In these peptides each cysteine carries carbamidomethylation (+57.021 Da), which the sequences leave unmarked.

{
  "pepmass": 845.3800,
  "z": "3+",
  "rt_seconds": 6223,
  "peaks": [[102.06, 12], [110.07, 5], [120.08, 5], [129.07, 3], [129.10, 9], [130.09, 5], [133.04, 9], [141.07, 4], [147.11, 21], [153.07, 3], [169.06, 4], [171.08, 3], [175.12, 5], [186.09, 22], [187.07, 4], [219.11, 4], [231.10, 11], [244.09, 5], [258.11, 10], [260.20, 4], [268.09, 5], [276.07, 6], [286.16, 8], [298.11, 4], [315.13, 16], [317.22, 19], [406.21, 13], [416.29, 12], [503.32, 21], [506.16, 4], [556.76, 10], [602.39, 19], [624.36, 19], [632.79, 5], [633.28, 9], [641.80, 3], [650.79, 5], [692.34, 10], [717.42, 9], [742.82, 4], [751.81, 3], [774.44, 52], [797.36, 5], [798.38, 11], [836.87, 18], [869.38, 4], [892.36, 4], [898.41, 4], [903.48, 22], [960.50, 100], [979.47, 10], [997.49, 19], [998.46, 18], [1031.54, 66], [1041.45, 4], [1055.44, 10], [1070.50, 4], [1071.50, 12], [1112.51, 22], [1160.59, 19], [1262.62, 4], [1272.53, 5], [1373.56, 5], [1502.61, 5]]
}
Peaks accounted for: 147.11 y1 +K; 260.20 y2 +I; 317.22 y3 +G; 416.29 y4 +V; 503.32 y5 +S; 602.39 y6 +V; 717.42 y7 +D; 774.44 y8 +G; 903.48 y9 +E; 960.50 y10 +G; 1031.54 y11 +A; 1160.59 y12 +E; 186.09 b2 +AN; 315.13 b3 +E; 797.36 b7; 898.41 b8 +T; 997.49 b9 +V; 1112.51 b10 +D; 556.76 b10²⁺; 1272.53 b11 +C; 1502.61 b13 +TE; 751.81 b13²⁺; 129.10 y1-H2O; 130.09 y1-NH3; 169.06 b2-NH3; 298.11 b3-NH3; 979.47 b9-H2O; 742.82 b13-H2O²⁺; 129.07 int. AG; 187.07 int. GE; 231.10 int. TE; 244.09 int. NE; 258.11 int. EAG; 276.07 int. DC; 102.06 imm E; 110.07 imm H; 120.08 imm F; 133.04 imm C(cam)
Sequence: ANEPTHFTVDCTEAGEGDVSVGIK via the M+1 peak (prob. 0.90)
Formula: C106H165N29O41S; Theoretical neutral mass: 2532.1438 Da; Stretches of unproven order: A1-N2, P4-F7

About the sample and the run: Organism(s): Homo sapiens. Recorded for this sample: material: cell line. The proteins underwent trypsin digestion. Peptide fragmentation: HCD.